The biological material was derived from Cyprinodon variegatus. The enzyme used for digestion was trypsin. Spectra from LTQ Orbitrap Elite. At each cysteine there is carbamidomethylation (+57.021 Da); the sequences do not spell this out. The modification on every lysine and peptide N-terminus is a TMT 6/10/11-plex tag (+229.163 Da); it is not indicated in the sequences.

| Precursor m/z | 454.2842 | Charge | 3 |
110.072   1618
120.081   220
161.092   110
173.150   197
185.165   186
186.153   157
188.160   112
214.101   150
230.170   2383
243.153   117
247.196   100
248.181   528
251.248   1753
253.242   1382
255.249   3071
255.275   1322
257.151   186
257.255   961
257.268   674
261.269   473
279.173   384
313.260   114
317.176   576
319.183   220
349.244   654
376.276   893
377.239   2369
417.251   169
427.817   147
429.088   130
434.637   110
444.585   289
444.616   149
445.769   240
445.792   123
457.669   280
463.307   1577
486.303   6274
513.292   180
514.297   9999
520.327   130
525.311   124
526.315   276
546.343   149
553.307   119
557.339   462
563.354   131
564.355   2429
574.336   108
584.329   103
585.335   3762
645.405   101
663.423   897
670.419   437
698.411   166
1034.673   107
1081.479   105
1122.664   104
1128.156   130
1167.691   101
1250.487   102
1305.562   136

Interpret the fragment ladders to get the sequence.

At charge 3+, a precursor m/z of 454.2842 gives a neutral mass of 1359.831 Da.

Stepping through the y ions from the C-terminus, beginning from water plus a proton (19.018):
y1 376.276: +357.258 = K(+229.16)
y2 463.307: +87.031 = S
y3 564.355: +101.048 = T
y4 663.423: +99.068 = V
Difference between MH+ and the last y ion: 697.42 = an unread stretch

From the N-terminus, the b series, with one proton (1.007) as its origin:
b1 377.239: +376.232 = F with the terminal +229.16
b2 514.297: +137.058 = H
b3 585.335: +71.038 = A

Joining the ladders at b 585.335 and y 663.423: 113.09 = L/I

With a calculated mass of 1359.828 Da, FHALVTSK is the matched peptide. The ladders do not distinguish L from I.

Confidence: 0.99
Marked peaks: 110.072 (imm H), 120.081 (imm F), 230.170 (intact tag), 349.244 (a1), 376.276 (y1), 377.239 (b1), 463.307 (y2), 486.303 (a2), 514.297 (b2), 546.343 (y3-H2O), 557.339 (a3), 564.355 (y3), 585.335 (b3), 663.423 (y4)